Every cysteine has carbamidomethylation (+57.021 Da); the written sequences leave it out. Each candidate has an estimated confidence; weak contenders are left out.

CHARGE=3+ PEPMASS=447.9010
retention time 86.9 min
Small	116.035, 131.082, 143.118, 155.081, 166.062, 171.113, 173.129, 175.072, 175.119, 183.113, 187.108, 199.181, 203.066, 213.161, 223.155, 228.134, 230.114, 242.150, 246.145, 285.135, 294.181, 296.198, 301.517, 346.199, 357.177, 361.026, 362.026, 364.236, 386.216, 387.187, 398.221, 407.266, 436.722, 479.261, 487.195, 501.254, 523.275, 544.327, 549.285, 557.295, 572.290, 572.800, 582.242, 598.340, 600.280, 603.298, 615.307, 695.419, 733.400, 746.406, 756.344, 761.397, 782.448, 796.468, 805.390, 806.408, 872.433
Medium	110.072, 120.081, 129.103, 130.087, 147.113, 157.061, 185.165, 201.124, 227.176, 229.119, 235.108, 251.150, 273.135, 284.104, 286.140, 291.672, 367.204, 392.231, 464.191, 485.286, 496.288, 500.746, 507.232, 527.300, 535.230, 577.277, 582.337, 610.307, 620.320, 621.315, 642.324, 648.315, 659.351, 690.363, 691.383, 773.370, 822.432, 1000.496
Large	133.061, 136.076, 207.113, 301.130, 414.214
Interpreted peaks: [(133.061, "y1"), (230.114, "y2"), (386.216, "y3"), (523.275, "y4"), (610.307, "y5"), (773.370, "y6"), (387.187, "y6^2+"), (872.433, "y7"), (436.722, "y7^2+"), (1000.496, "y9"), (557.295, "y10^2+"), (229.119, "b2"), (116.035, "y1-NH3"), (756.344, "y6-NH3"), (201.124, "a2"), (228.134, "internal-GAV"), (242.150, "internal-IGA"), (286.140, "internal-DIG"), (357.177, "internal-DIGA"), (110.072, "H immonium"), (136.076, "Y immonium")]
Likeliest peptide: IDIGAVYSHRPN (firm, 99%)
Modified residues: none | Elemental formula: C59H92N18O18 | Mass error: -1.9 ppm | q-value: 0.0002 | Measured neutral mass: 1340.681 Da | Stretches of unproven order: I1-D2, G4-A5

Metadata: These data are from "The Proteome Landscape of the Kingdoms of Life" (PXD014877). Sample details: organism: Gallus gallus; fraction: high-pH fraction 7. Protease for the digest: trypsin. MS2 spectra: HCD, acquired on Q Exactive.